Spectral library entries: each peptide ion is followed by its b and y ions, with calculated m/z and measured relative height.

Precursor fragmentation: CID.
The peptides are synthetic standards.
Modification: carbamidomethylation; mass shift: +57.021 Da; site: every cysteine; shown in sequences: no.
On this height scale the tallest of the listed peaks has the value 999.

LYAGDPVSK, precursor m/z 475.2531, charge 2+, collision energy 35
277.155 380 b2
348.192 80 b3
418.711 40 y8++
430.266 60 y4
520.240 40 b5
545.293 10 y5
602.314 170 y6
673.352 999 y7
836.415 50 y8

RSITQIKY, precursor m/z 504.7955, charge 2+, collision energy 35
182.081 50 y1
293.669 30 b5++
310.176 140 y2
357.224 30 b3
414.259 50 b7++
423.260 190 y3
458.272 30 b4
586.331 250 b5
699.415 999 b6
827.510 110 b7

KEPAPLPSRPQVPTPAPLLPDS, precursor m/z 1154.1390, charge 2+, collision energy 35
426.235 30 b4
431.214 20 y4
636.372 40 b6
641.350 100 y6
733.424 10 b7
809.440 70 y8
820.456 20 b8
833.967 60 b16++
836.457 20 y16++
892.999 20 y17++
939.036 180 b18++
941.525 60 y18++
976.557 70 b9
995.578 829 b19++
1007.541 110 y10
1025.570 280 y20++
1044.104 90 b20++
1073.610 20 b10
1090.092 50 y21++
1101.618 999 b21++
1106.609 20 y11
1201.669 20 b11
1300.737 180 b12
1331.721 50 y13
1487.822 20 y14
1498.838 60 b14
1666.927 220 b16
1671.906 160 y16
1877.064 10 b18
1882.043 90 y18
1990.148 20 b19

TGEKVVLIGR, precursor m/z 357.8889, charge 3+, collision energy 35
159.076 50 b2
173.116 160 y3++
175.119 110 y1
229.658 250 y4++
232.140 539 y2
258.145 40 b5++
279.192 90 y5++
288.119 50 b3
307.679 270 b6++
328.726 30 y6++
345.224 999 y3
364.221 320 b7++
392.774 20 y7++
416.214 40 b4
420.763 250 b8++
449.274 20 b9++
457.295 140 y8++
458.309 589 y4
485.806 190 y9++
515.282 150 b5
557.377 40 y5
614.351 360 b6
727.435 220 b7

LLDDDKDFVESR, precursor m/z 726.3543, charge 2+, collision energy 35
227.175 50 b2
262.151 260 y2
342.202 50 b3
391.194 160 y3
440.730 90 y7++
457.229 80 b4
490.262 170 y4
498.243 210 y8++
555.757 330 y9++
572.256 130 b5
595.782 20 b10++
613.270 999 y10++
637.330 629 y5
639.298 10 b11++
669.812 509 y11++
700.351 80 b6
752.357 629 y6
815.378 230 b7
880.452 420 y7
962.447 80 b8
995.479 350 y8
1061.515 100 b9
1110.506 170 y9
1190.558 240 b10
1225.533 410 y10
1277.590 20 b11
1338.617 10 y11

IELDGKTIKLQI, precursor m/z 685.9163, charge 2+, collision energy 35
243.134 210 b2
260.160 50 y2
328.684 20 b6++
356.218 40 b3
358.239 40 y6++
373.245 60 y3
422.287 30 y7++
450.797 60 y8++
471.245 110 b4
499.798 80 b9++
501.340 170 y4
508.311 150 y9++
528.266 80 b5
556.340 100 b10++
564.853 709 y10++
614.424 110 y5
620.369 999 b11++
629.374 739 y11++
656.361 210 b6
715.471 210 y6
757.409 80 b7
843.566 80 y7
870.493 200 b8
900.588 270 y8
998.588 260 b9
1015.615 140 y9
1111.672 280 b10
1128.699 130 y10
1239.731 30 b11

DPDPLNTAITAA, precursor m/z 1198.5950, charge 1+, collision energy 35
652.294 54 b6
753.341 65 b7
824.378 206 b8
871.488 98 y9
937.463 739 b9
1038.510 456 b10
1083.568 22 y11
1109.547 999 b11

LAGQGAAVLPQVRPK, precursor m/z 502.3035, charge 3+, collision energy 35
185.128 50 b2
242.150 20 b3
362.727 50 y6++
370.208 10 b4
419.269 10 y7++
539.840 20 y10++
568.351 100 y11++
569.304 60 b7
632.380 40 y12++
660.891 999 y13++
668.373 20 b8
696.410 230 y14++
724.446 40 y6